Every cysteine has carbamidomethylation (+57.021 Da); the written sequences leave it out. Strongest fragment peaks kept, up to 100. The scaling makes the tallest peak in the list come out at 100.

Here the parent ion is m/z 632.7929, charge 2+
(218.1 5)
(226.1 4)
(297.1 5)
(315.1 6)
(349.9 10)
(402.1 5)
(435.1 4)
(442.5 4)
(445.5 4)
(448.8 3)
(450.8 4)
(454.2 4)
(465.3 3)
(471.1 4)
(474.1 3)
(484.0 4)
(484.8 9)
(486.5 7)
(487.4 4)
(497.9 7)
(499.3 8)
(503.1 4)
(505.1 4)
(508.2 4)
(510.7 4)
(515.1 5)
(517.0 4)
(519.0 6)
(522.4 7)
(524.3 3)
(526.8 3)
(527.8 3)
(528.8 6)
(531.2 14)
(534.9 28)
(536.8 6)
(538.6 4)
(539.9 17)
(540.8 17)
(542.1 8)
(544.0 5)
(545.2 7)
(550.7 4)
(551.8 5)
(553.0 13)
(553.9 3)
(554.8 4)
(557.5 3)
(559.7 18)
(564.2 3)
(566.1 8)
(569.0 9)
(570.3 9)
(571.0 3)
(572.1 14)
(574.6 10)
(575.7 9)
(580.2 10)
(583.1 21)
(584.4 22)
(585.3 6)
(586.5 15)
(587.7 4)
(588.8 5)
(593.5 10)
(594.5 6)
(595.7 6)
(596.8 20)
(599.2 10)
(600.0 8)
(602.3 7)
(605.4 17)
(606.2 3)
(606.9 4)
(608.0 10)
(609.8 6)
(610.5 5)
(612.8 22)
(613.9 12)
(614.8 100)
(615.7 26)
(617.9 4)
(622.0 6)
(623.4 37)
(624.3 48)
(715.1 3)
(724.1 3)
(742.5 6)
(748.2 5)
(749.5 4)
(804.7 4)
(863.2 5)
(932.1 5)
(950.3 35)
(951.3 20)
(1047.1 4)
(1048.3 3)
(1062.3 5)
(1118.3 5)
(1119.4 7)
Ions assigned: y2 = 218.1; y9 = 950.3; y10²⁺ = 539.9; b3 = 315.1; b11 = 1118.3; b11²⁺ = 559.7; y6-H2O = 570.3; b3-H2O = 297.1; b5-H2O = 499.3; parent-H2O²⁺ = 623.4; y9 isotope = 951.3
Putative IDs: {"ADKSDCDAALAK": "high"}
Chemical formula: C50H85N15O21S
Monoisotopic mass: 1263.5765 Da
Share of listed intensity explained: 17%
Bond coverage: 4 of 11
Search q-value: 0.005
Observed mass: 1263.571 Da

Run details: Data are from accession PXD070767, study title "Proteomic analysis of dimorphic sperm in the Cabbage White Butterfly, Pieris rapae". Species of origin: Pieris rapae rapae. The study characterizes the sperm proteome of the Cabbage White butterfly, comparing fertilizing eupyrene sperm with anucleate apyrene sperm. Sperm morphs were separated by panning from wild-caught adult males, pooled three males per biological replicate (six per morph), and analyzed label-free with technical replicates. The enzyme used for digestion was trypsin. Note that the data were acquired on Orbitrap Fusion Lumos with CID fragmentation. Fragment masses are of low resolution, good to about 0.5 m/z.